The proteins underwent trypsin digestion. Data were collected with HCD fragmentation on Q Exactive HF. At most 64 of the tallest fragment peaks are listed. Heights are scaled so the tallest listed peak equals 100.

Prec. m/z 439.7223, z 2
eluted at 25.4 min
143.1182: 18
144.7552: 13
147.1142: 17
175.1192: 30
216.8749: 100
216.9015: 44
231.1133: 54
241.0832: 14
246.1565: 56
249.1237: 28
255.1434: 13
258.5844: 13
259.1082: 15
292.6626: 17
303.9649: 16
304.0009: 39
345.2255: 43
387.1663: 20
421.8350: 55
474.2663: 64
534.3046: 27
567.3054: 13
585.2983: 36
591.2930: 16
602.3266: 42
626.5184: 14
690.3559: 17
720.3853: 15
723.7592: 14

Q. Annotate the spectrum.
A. y1 175.12 | y2 246.16 | y3 345.23 | y4 474.27 | y5 602.33 | y5-NH3 585.30 | y5-H2O++ 292.66 | b2-H2O 259.11 | b3-H2O 387.17 | a2 249.12

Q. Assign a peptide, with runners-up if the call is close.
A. EFQEVAR, probability 99%